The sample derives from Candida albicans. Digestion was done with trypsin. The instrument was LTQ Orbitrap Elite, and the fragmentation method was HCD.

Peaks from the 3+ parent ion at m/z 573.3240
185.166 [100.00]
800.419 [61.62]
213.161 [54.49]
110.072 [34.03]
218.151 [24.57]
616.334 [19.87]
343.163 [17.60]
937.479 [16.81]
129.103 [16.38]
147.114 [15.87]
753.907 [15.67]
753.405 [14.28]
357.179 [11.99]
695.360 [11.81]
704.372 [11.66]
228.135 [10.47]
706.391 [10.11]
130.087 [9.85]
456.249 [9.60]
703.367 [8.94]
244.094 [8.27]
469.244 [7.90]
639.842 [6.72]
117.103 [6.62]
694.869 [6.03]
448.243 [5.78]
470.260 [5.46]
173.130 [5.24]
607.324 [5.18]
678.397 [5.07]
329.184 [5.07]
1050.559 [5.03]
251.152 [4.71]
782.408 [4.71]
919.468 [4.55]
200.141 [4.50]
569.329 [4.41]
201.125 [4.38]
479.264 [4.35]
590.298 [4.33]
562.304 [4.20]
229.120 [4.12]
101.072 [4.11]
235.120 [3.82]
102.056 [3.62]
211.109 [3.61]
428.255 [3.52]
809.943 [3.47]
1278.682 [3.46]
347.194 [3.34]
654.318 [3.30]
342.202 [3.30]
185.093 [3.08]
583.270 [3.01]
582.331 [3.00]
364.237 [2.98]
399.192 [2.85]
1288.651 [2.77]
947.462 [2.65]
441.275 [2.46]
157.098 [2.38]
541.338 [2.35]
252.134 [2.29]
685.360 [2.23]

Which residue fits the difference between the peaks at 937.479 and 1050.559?
Observed difference: 113.080. Matching residue: leucine or isoleucine (L/I). Residue mass: 113.084.

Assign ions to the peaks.
147.114 is y1 +K, 218.151 is y2 +A, 347.194 is y3 +E, 448.243 is y4 +T, 616.334 is y6 +PA, 703.367 is y7 +S, 800.419 is y8 +P, 937.479 is y9 +H, 469.244 is y9++, 1050.559 is y10 +L, 582.331 is y11++ +L, 1278.682 is y12 +D, 639.842 is y12++, 753.405 is y14++ +VQ, 809.943 is y15++ +L, 213.161 is b2 +VL, 129.103 is y1-H2O, 130.087 is y1-NH3, 200.141 is y2-H2O, 201.125 is y2-NH3, 329.184 is y3-H2O, 685.360 is y7-H2O, 782.408 is y8-H2O, 919.468 is y9-H2O, 694.869 is y13-H2O++, 695.360 is y13-NH3++, 185.166 is a2, 157.098 is int(PS-CO), 185.093 is int(PS), 228.135 is int(VQ), 229.120 is int(DL), 235.120 is int(HP), 244.094 is int(QD), 251.152 is int(LH), 342.202 is int(DLL), 343.163 is int(VQD), 357.179 is int(QDL), 364.237 is int(LLH), 399.192 is int(PATE), 456.249 is int(LVQD), 479.264 is int(DLLH), 101.072 is Imm-Q, 102.056 is Imm-E, 110.072 is Imm-H, 753.907 is y14++ isotope

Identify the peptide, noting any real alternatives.
VLVQDLLHPSPATEAK (high)

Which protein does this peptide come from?
Small ribosomal subunit protein eS27 (RPS27, A0A1D8PTI7), residues 2 to 17.

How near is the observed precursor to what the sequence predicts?
With a calculated m/z of 573.3210, the error comes to +5.3 ppm.

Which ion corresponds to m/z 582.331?
m/z 582.331 is assigned as y11++, that is, the last 11 residues (LLHPSPATEAK), charge 2+.